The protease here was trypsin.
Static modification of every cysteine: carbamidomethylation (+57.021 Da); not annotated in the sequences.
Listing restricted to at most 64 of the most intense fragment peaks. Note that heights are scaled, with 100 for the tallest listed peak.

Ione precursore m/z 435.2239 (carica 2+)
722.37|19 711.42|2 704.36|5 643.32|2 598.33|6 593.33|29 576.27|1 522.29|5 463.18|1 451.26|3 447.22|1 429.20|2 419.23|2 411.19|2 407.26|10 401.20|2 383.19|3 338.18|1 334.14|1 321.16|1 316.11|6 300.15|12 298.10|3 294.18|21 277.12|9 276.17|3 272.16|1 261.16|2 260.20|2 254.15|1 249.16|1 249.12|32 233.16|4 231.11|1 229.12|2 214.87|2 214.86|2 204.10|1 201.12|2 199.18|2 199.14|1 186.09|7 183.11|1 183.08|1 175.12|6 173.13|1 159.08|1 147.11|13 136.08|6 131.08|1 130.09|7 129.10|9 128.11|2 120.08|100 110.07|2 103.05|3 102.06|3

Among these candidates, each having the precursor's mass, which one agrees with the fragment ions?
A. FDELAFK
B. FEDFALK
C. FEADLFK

It's C: FEADLFK. b and y ion matches: 4 for A, 5 for B and 9 for C.

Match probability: 0.99
Peak assignments: 102.06 [imm. E], 120.08 [imm. F], 129.10 [y1-H2O+], 130.09 [y1-NH3+], 147.11 [y1+], 201.12 [internal DL-CO], 229.12 [internal DL], 233.16 [internal LF-CO], 249.12 [a2+], 261.16 [internal LF], 276.17 [y2-H2O+], 277.12 [b2+], 294.18 [y2+], 298.10 [internal EAD-H2O], 300.15 [internal ADL], 316.11 [internal EAD], 407.26 [y3+], 429.20 [internal EADL], 447.22 [internal ADLF], 463.18 [b4+], 522.29 [y4+], 576.27 [b5+], 593.33 [y5+], 704.36 [y6-H2O+], 722.37 [y6+]